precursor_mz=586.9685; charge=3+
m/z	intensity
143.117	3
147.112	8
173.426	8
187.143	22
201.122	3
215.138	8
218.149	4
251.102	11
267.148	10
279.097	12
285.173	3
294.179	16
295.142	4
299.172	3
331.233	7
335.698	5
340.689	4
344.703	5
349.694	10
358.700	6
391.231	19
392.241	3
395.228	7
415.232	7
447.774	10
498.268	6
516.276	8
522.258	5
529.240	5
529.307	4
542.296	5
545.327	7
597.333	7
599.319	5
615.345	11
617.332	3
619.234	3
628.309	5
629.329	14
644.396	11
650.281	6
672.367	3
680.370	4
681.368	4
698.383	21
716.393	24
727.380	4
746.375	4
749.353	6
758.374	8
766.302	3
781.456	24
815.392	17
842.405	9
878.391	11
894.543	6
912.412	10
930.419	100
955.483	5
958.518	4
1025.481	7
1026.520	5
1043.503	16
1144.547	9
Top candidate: TGKQTVTIDGESFTFK (near certain)
Modified residues: none; Chemical formula: C78H123N19O27; Calculated mass: 1757.8836 Da; Mass error: +0.1 ppm; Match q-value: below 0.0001; Protein match: Cell wall-binding repeat protein (CLOSTASPAR_06705, C0DBP8); Residues: 362-377; Protein's organism: [Clostridium] asparagiforme; Order not fixed by the main ion series: T1-Q4
Fragment assignments: 147.112 y1+, 187.143 internal TI-CO, 201.122 internal TV, 215.138 internal TI, 294.179 y2+, 299.172 b6-H2O++, 349.694 b7-H2O++, 358.700 b7++, 395.228 y3+, 415.232 b4+, 498.268 b5-H2O+, 516.276 b5+, 522.258 y9++, 542.296 y4+, 597.333 b6-H2O+, 615.345 b6+, 629.329 y5+, 698.383 b7-H2O+, 716.393 b7+, 758.374 y6+, 815.392 y7+, 912.412 y8-H2O+, 930.419 y8+, 1043.503 y9+, 1144.547 y10+

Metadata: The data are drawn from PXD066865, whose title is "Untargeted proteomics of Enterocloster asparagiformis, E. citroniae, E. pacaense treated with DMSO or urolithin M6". The sample: material: cell lysate; treatment: vehicle (DMSO); time: 4 h. The proteins had been digested by trypsin. Spectra were acquired on Orbitrap Fusion.